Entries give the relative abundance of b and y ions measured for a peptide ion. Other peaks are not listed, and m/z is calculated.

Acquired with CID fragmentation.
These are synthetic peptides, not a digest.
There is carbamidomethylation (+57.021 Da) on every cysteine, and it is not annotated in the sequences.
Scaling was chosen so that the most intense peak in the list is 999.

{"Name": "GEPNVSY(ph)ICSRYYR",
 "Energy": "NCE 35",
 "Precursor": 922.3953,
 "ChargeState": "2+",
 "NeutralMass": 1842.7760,
 "ms2": [[829.363,999,"y12 2+"],[780.837,200,"y11 2+"],[904.409,110,"y6"],[1347.555,80,"y9"],[723.815,40,"y10 2+"],[1017.493,40,"y7"],[501.246,30,"y3"],[674.281,30,"y9 2+"],[744.379,30,"y5"],[827.297,30,"b7"],[835.339,30,"b13 2+"],[1260.523,30,"y8"],[1669.672,20,"b13"],[338.182,10,"y2"],[497.235,10,"b5"],[1343.545,10,"b11"]]}

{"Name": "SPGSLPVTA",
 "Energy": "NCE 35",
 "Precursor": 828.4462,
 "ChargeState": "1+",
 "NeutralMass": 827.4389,
 "ms2": [[387.224,999,"y4"],[442.230,659,"b5"],[638.351,509,"b7"],[739.398,380,"b8"],[500.308,150,"y5"],[644.361,50,"y7"],[741.414,50,"y8"],[539.282,40,"b6"],[242.114,20,"b3"],[329.146,20,"b4"],[587.340,20,"y6"]]}

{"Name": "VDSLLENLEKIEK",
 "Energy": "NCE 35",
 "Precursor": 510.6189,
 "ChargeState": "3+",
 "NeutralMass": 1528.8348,
 "ms2": [[658.377,999,"y11 2+"],[558.319,420,"y9 2+"],[715.891,370,"y12 2+"],[501.777,160,"y8 2+"],[215.103,100,"b2"],[614.861,40,"y10 2+"],[437.256,20,"y7 2+"],[302.135,10,"b3"],[415.219,10,"b4"]]}

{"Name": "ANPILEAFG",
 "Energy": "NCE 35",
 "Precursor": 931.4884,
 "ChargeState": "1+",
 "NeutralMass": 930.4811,
 "ms2": [[856.456,999,"b8"],[709.388,310,"b7"],[638.351,90,"b6"],[746.408,80,"y7"],[509.308,20,"b5"],[536.271,10,"y5"]]}

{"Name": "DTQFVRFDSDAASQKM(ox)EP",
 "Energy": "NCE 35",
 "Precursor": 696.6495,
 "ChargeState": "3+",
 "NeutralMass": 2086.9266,
 "ms2": [[986.957,999,"y17 2+"],[922.418,170,"b16 2+"],[677.307,80,"b12 2+"],[641.789,70,"b11 2+"],[735.334,60,"y6"],[848.900,50,"b15 2+"],[720.823,30,"b13 2+"],[784.852,30,"b14 2+"],[520.244,20,"y4"],[606.270,20,"b10 2+"],[648.302,20,"y5"],[798.870,20,"y14 2+"],[806.371,20,"y7"],[872.404,20,"y15 2+"],[936.433,10,"y16 2+"]]}

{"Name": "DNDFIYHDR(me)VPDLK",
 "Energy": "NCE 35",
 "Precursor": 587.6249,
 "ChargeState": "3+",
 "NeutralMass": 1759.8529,
 "ms2": [[751.339,999,"b12 2+"],[260.197,220,"y2"],[766.399,130,"y12 2+"],[708.885,100,"y11 2+"],[578.809,80,"y9 2+"],[635.351,70,"y10 2+"],[645.299,30,"b10 2+"],[693.826,30,"b11 2+"],[807.881,30,"b13 2+"],[345.104,20,"b3"],[497.277,20,"y8 2+"],[230.077,10,"b2"],[492.173,10,"b4"]]}

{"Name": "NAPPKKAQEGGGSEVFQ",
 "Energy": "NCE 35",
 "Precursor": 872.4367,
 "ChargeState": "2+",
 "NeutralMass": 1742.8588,
 "ms2": [[780.352,999,"y8"],[707.420,549,"b7"],[799.402,110,"b16 2+"],[725.868,60,"b15 2+"],[815.415,40,"y16 2+"],[964.521,40,"b9"],[1450.729,30,"b15"],[294.145,20,"y2"],[676.334,20,"b14 2+"],[835.478,20,"b8"],[909.395,20,"y9"],[1108.491,20,"y11"],[1236.585,20,"y12"],[1351.660,20,"b14"],[1461.733,20,"y14"],[1558.786,20,"y15"],[636.383,10,"b6"],[1037.453,10,"y10"],[1222.617,10,"b13"]]}

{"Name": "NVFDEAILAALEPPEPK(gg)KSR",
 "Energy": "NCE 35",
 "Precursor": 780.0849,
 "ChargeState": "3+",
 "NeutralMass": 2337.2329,
 "ms2": [[526.796,999,"y8 2+"],[718.896,559,"y12 2+"],[683.378,490,"y11 2+"],[647.859,360,"y10 2+"],[831.981,360,"y14 2+"],[1052.585,320,"y8"],[867.499,270,"y15 2+"],[932.020,260,"y16 2+"],[591.317,220,"y9 2+"],[361.187,190,"b3"],[676.294,150,"b6"],[902.462,150,"b8"],[973.499,130,"b9"],[1286.663,120,"b12"],[605.257,90,"b5"],[729.437,90,"y5"],[789.378,80,"b7"],[1044.536,80,"b10"],[1112.602,80,"y19 2+"],[1157.620,80,"b11"],[975.004,70,"b17 2+"],[365.222,60,"y5 2+"],[955.532,60,"y7"],[1039.052,60,"b18 2+"],[478.270,50,"y7 2+"],[476.214,40,"b4"],[632.384,40,"y4"],[858.479,40,"y6"],[1181.627,40,"y9"],[390.246,30,"y3"],[429.743,30,"y6 2+"],[1082.568,20,"b19 2+"],[262.151,10,"y2"],[1294.711,10,"y10"]]}

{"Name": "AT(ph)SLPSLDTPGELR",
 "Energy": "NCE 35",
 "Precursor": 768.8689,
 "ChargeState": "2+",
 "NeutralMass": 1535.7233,
 "ms2": [[1084.563,999,"y10"],[750.343,559,"b7"],[571.320,350,"y5"],[733.350,340,"y13 2+"],[542.785,240,"y10 2+"],[672.367,230,"y6"],[787.394,220,"y7"],[453.174,140,"b4"],[637.259,100,"b6"],[642.843,90,"y12 2+"],[966.418,90,"b9"],[987.511,80,"y9"],[900.479,70,"y8"],[1362.619,50,"b13"],[288.203,40,"y2"],[450.743,40,"y8 2+"],[474.267,40,"y4"],[599.327,40,"y11 2+"],[1249.535,40,"b12"],[417.246,30,"y3"],[494.259,30,"y9 2+"],[1120.492,30,"b11"],[340.090,20,"b3"],[550.227,20,"b5"],[1197.647,20,"y11"],[1063.471,10,"b10"]]}

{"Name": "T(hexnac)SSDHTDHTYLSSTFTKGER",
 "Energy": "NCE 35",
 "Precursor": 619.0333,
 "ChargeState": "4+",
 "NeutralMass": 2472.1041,
 "ms2": [[695.354,999,"y12 2+"],[694.656,809,"y18 3+"],[1041.480,380,"y18 2+"],[644.830,300,"y11 2+"],[737.394,270,"y6"],[627.303,250,"y16 3+"],[594.225,230,"b4"],[665.645,220,"y17 3+"],[763.884,220,"y13 2+"],[940.450,200,"y16 2+"],[590.326,190,"y5"],[563.299,170,"y10 2+"],[871.921,150,"y15 2+"],[516.886,140,"b12 3+"],[723.666,140,"y19 3+"],[1012.506,140,"y9"],[506.757,130,"y9 2+"],[361.183,100,"y3"],[509.591,100,"y13 3+"],[731.284,100,"b5"],[581.616,90,"y15 3+"],[818.342,90,"b13 2+"],[821.397,90,"y14 2+"],[1125.590,90,"y10"],[489.278,70,"y4"],[545.897,70,"b13 3+"],[997.964,70,"y17 2+"],[547.934,60,"y14 3+"],[628.603,60,"b15 3+"],[767.005,60,"b19 3+"],[838.442,60,"y7"],[369.201,50,"y6 2+"],[419.725,50,"y7 2+"],[542.713,50,"b8 2+"],[832.332,50,"b6"],[1085.482,50,"b18 2+"],[1288.653,50,"y11"],[925.474,40,"y8"],[1084.996,40,"y19 2+"],[463.241,30,"y8 2+"],[474.183,30,"b7 2+"],[579.580,30,"b14 3+"],[245.143,20,"y4 2+"],[362.144,20,"b8 3+"],[392.166,20,"b2"],[395.827,20,"b9 3+"],[450.181,20,"b10 3+"],[479.198,20,"b3"],[704.983,20,"b17 3+"],[175.119,10,"y1"],[366.146,10,"b5 2+"],[375.868,10,"y10 3+"],[662.285,10,"b16 3+"],[774.826,10,"b12 2+"],[992.924,10,"b16 2+"]]}

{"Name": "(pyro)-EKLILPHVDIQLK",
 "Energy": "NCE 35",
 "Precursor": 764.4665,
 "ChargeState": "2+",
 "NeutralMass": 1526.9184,
 "ms2": [[949.547,999,"y8"],[616.366,619,"y5"],[1062.631,250,"y9"],[579.386,240,"b5"],[588.361,180,"y10 2+"],[634.872,180,"b11 2+"],[466.302,170,"b4"],[501.340,170,"y4"],[353.218,160,"b3"],[1027.594,110,"b9"],[691.414,70,"b12 2+"],[715.435,70,"y6"],[644.903,60,"y11 2+"],[852.494,60,"y7"],[912.567,60,"b8"],[358.221,50,"y6 2+"],[388.255,50,"y3"],[475.277,50,"y8 2+"],[1268.736,50,"b11"],[1381.820,50,"b12"],[338.723,40,"b6 2+"],[813.498,40,"b7"],[240.134,30,"b2"],[407.253,30,"b7 2+"],[426.751,30,"y7 2+"],[514.300,30,"b9 2+"],[570.842,30,"b10 2+"],[1140.678,30,"b10"],[260.197,20,"y2"],[531.819,20,"y9 2+"],[676.439,20,"b6"],[1175.715,20,"y10"]]}

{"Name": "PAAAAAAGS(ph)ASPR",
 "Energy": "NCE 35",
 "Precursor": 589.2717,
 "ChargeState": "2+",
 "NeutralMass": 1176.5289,
 "ms2": [[540.745,999,"y12 2+"],[524.283,130,"b7"],[581.304,100,"b8"],[382.208,90,"b5"],[453.246,90,"b6"],[796.335,90,"y8"],[725.298,80,"y7"],[272.172,70,"y2"],[654.261,70,"y6"],[240.134,50,"b3"],[311.171,50,"b4"],[359.204,50,"y3"],[867.372,50,"y9"],[430.241,30,"y4"],[906.372,30,"b11"],[938.409,20,"y10"],[1009.446,20,"y11"],[505.227,10,"y11 2+"]]}

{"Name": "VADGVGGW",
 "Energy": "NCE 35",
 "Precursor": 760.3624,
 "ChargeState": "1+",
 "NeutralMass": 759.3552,
 "ms2": [[556.273,999,"b7"],[442.230,919,"b5"],[590.257,719,"y6"],[499.251,380,"b6"],[343.161,290,"b4"],[475.230,210,"y5"],[319.140,180,"y3"],[418.208,120,"y4"],[661.294,100,"y7"],[286.140,70,"b3"],[262.119,30,"y2"]]}

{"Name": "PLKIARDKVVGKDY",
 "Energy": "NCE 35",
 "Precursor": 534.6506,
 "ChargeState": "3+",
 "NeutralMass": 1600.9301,
 "ms2": [[696.404,999,"y12 2+"],[461.795,639,"b8 2+"],[462.245,430,"y8 2+"],[632.356,380,"y11 2+"],[653.422,330,"b12 2+"],[710.935,260,"b13 2+"],[752.946,240,"y13 2+"],[397.748,130,"b7 2+"],[482.225,100,"y4"],[511.329,100,"b9 2+"],[575.814,100,"y10 2+"],[680.361,100,"y6"],[581.293,90,"y5"],[182.081,70,"y1"],[523.360,70,"b5"],[211.144,60,"b2"],[297.108,60,"y2"],[560.864,60,"b10 2+"],[339.239,50,"b3"],[452.323,50,"b4"],[808.456,50,"y7"],[340.684,30,"y6 2+"],[589.374,30,"b11 2+"],[679.461,30,"b6"],[794.488,30,"b7"],[241.616,20,"y4 2+"],[262.184,20,"b5 2+"],[404.732,20,"y7 2+"],[425.203,20,"y3"],[922.583,20,"b8"],[923.483,20,"y8"],[540.296,10,"y9 2+"]]}